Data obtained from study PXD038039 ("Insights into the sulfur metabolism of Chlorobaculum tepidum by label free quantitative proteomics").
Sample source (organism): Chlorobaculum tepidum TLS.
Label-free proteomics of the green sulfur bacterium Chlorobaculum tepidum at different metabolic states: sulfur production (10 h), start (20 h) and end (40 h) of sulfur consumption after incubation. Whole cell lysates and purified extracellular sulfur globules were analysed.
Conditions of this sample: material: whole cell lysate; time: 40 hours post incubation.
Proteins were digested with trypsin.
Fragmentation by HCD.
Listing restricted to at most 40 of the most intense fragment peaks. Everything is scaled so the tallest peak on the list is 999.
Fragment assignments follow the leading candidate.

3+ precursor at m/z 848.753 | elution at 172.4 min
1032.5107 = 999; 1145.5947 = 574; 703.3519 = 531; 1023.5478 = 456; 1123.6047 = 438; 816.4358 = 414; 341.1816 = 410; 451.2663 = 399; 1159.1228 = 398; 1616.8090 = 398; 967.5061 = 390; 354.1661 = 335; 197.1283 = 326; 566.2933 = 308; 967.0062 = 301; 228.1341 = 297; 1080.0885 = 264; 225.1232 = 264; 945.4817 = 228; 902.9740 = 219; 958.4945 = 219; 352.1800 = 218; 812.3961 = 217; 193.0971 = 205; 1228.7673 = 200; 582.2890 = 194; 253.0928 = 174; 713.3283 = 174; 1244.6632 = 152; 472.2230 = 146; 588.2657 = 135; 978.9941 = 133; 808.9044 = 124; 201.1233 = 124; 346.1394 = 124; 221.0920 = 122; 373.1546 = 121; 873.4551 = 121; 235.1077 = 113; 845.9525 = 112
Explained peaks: 197.1283 [a(2)], 201.1233 [IS internal], 225.1232 [b(2)], 235.1077 [FS internal], 253.0928 [HD internal], 341.1816 [PDK internal], 352.1800 [y(5)(2+)], 354.1661 [b(3)], 373.1546 [PGSM internal], 451.2663 [y(3)], 472.2230 [PGSMV internal], 566.2933 [y(4)], 582.2890 [PDKPGS internal], 588.2657 [b(5)], 703.3519 [y(5)], 808.9044 [y(14)(2+)], 816.4358 [y(6)], 945.4817 [y(7)], 978.9941 [y(17)(2+)], 1032.5107 [y(8)], 1145.5947 [y(9)], 1244.6632 [y(10)], 1616.8090 [y(14)]
Call: (-17.03)-QIEFSPDKPGSMVISEIHDLYR (confidence 0.99)
Theoretical neutral mass: 2543.2366 Da | Share of listed intensity explained: 62% | Bond coverage: 12 of 21 | Species: Chlorobaculum tepidum | Neutral mass: 2543.237 Da | Order not shown by the fragments: Q1-I2, F4-S5, P6-K8, P9-M12, L20-R22